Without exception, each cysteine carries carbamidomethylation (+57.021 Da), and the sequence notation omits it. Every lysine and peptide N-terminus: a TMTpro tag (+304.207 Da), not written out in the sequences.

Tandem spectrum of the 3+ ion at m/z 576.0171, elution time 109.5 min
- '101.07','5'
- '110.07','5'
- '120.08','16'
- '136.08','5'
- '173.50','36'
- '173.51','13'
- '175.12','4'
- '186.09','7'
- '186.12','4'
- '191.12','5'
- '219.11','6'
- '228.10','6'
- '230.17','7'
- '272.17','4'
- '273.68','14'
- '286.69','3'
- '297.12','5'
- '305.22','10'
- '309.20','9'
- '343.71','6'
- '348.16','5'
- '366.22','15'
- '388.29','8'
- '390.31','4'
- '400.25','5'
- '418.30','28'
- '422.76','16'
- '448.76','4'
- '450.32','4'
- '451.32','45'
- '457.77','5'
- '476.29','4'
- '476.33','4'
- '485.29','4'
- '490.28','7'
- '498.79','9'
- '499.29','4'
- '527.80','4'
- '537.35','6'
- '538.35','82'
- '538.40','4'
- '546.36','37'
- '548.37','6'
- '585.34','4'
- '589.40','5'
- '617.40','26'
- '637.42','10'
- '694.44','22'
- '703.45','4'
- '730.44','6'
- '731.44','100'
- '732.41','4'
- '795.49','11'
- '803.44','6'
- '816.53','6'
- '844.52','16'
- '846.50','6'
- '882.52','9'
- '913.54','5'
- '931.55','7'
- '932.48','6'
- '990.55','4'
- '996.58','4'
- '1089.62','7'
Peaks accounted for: 451.32 -> y1 | 538.35 -> y2 | 637.42 -> y3 | 694.44 -> y4 | 795.49 -> y5 | 882.52 -> y6 | 418.30 -> b1 | 546.36 -> b2 | 617.40 -> b3 | 731.44 -> b4 | 844.52 -> b5 | 931.55 -> b6 | 1089.62 -> b8 | 913.54 -> b6-H2O | 390.31 -> a1 | 589.40 -> a3 | 703.45 -> a4 | 816.53 -> a5 | 186.09 -> internal AN | 101.07 -> Q immonium | 305.22 -> tag ion
Putative peptide: LQANISTGVSK
Estimated confidence: 99%
Also possible: none
Molecular formula: C63[13C]14H134N16[15N]4O23
Theoretical neutral mass: 1725.0282 Da
Explained intensity: 59%
From protein: Small subunit processome component 20 homolog (Utp20, Q5XG71)
Protein positions: 634-644
Protein's organism: Mus musculus
Neutral mass: 1725.029 Da
Residues the ladder does not order: none

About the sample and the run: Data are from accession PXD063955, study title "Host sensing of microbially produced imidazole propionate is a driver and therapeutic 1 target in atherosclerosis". The sample was obtained from Mus musculus. Enzyme used for proteolysis: trypsin. Recorded with HCD fragmentation (instrument: Orbitrap Fusion).